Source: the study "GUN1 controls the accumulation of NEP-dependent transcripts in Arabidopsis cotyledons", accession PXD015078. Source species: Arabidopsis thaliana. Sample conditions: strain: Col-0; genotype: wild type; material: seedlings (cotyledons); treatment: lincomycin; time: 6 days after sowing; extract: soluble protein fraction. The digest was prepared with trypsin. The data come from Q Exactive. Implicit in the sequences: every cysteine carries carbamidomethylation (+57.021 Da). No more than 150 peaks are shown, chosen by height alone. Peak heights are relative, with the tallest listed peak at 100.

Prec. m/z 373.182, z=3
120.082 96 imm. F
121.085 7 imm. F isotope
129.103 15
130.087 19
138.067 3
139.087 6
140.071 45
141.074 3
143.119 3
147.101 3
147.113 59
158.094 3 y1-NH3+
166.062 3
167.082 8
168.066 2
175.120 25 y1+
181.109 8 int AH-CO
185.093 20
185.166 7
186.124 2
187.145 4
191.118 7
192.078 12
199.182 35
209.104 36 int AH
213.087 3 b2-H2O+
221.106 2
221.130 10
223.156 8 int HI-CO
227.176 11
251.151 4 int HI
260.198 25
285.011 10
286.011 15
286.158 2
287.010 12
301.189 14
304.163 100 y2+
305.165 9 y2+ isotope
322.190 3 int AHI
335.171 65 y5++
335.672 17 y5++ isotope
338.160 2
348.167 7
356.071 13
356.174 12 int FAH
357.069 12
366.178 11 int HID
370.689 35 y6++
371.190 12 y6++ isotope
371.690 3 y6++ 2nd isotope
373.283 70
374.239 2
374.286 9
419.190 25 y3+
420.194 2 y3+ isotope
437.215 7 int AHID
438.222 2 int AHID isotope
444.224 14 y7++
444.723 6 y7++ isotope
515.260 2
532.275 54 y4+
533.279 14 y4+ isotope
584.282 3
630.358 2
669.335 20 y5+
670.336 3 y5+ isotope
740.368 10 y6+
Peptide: ETFAHIDER [99%]
Formula: C48H72N14O17; Calculated mass: 1116.5200 Da; Intensity explained: 56%; Observed mass: 1116.524 Da; Order not fixed by the main ion series: E1-T2